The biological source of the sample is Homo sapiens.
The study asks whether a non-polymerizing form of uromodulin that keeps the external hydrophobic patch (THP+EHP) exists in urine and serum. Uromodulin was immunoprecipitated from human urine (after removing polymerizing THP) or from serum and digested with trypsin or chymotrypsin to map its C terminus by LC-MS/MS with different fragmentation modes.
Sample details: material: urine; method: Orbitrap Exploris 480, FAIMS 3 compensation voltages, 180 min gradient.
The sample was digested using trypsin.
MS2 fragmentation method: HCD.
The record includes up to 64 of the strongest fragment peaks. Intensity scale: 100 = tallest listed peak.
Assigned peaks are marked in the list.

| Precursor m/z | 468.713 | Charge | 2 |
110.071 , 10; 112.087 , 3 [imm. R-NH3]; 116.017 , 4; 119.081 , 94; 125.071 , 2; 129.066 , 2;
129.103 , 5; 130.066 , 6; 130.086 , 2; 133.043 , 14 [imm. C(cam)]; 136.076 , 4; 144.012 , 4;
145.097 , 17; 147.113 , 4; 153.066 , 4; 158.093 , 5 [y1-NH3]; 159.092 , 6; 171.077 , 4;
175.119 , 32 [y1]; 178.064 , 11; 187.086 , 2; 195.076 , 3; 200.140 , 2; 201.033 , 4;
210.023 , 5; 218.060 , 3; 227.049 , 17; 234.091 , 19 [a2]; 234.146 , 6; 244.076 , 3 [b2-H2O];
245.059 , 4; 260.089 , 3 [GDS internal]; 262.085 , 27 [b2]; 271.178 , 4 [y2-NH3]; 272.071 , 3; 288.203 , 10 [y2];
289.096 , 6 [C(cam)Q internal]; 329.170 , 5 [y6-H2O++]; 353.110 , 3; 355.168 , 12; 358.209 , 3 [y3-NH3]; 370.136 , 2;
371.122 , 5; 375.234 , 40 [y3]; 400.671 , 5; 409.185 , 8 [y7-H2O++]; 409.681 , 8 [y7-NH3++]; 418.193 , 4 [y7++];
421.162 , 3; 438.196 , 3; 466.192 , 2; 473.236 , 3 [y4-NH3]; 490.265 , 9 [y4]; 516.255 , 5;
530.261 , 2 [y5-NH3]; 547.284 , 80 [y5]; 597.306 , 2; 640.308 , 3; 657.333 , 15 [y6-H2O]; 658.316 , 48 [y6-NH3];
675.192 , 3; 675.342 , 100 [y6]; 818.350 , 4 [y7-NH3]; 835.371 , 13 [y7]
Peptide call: TC(cam)QGDSLR
Assignment confidence: confident, 99%
Other possibilities: n/a
Chemical formula: C35H61N13O15S; Calculated monoisotopic mass: 935.4131 Da; Intensity explained: 63%; Protein match: Immunoglobulin lambda variable 3-19 (IGLV3-19, P01714); Location: 40-47; Cleavage: one end was not made by the enzyme